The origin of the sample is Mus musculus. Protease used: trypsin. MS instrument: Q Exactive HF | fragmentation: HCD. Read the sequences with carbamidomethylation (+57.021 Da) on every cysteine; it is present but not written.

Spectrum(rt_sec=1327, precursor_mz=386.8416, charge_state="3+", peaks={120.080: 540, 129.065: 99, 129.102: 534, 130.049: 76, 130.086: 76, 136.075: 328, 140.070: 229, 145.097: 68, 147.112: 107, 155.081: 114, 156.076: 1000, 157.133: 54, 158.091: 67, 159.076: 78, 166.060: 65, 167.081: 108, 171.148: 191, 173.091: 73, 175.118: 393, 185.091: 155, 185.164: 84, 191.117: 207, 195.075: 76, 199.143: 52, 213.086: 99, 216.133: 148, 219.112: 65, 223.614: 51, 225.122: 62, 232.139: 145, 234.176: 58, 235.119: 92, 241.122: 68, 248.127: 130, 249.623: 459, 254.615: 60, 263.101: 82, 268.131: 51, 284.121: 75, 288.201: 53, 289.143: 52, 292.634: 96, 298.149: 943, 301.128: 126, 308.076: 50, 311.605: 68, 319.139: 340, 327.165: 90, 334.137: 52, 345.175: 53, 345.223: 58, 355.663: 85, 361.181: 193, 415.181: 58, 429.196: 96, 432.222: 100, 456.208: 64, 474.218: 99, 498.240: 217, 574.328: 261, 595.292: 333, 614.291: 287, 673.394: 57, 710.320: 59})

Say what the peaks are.
mz,ion
175.118,y1+
232.139,y2+
361.181,y3+
498.240,y4+
249.623,y4++
595.292,y5+
298.149,y5++
710.320,y6+
355.663,y6++
429.196,y7++
158.091,y1-NH3+
289.143,y5-H2O++
213.086,b2-H2O+
284.121,b3-H2O+
334.137,AFD internal
120.080,imm. F

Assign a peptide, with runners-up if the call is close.
ETAFDPHEGR (prob. 99%)

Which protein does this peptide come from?
Protein phosphatase 1 regulatory subunit 3A (Ppp1r3a, Q99MR9), residues 747 to 756.

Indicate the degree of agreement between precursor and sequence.
The theoretical value, m/z 386.8440, yields a relative error of -6.2 ppm.